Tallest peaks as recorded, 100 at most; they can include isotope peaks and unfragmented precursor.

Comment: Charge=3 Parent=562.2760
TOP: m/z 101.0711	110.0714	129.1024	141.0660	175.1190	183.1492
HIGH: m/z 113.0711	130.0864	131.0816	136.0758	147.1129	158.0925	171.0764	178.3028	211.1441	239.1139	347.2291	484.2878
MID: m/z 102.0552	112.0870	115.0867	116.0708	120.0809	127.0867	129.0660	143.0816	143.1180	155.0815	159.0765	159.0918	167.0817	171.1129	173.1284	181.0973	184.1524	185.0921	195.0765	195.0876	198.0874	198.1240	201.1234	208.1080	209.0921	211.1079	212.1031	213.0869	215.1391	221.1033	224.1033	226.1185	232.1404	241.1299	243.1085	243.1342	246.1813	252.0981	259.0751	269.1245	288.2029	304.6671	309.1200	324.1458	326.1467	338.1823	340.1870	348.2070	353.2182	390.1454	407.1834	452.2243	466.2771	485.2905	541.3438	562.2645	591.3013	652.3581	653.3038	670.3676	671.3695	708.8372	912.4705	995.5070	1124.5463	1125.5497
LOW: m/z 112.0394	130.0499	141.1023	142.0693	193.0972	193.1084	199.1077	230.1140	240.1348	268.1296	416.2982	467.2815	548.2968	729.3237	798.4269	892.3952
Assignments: 147.1129: y1 +K, 246.1813: y2 +V, 347.2291: y3 +T, 484.2878: y4 +H, 670.3676: y5 +W, 798.4269: y6 +Q, 912.4705: y7 +N, 159.0765: b2 +GT, 129.1024: y1-H2O, 130.0864: y1-NH3, 466.2771: y4-H2O, 652.3581: y5-H2O, 995.5070: y8-CH4SO, 1124.5463: y9-CH4SO, 141.0660: b2-H2O, 269.1245: b3-H2O, 131.0816: a2, 338.1823: int(HTV), 340.1870: int(PLE), 390.1454: int(M(ox)NQ), 729.3237: int(PLEM(ox)NQ), 101.0711: imm Q, 102.0552: imm E, 110.0714: imm H, 159.0918: imm W, 142.0693: b2-H2O 13C, 467.2815: y4-H2O 13C, 485.2905: y4 13C, 671.3695: y5 13C, 1125.5497: y9-CH4SO 13C
Candidates:
1. GTQPLEM(ox)NQWHTVK (secure)
Mods: oxidation on M7
Precursor mass error: +1.4 ppm
Protein match: Basement membrane-specific heparan sulfate proteoglycan core protein (O3P69_003490, A0AAW0UMJ9)
Residues: 2101-2114
Protein's organism: Scylla paramamosain
Observed mass: 1683.806 Da
Stretches of unproven order: G1-T2, Q3-M7

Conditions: Material from Scylla paramamosain was analysed. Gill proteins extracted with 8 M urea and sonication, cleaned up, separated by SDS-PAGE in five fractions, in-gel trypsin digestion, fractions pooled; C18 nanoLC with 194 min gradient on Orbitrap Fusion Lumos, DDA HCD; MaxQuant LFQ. Protease for the digest: trypsin. MS2 spectra: HCD, acquired on Orbitrap Fusion Lumos.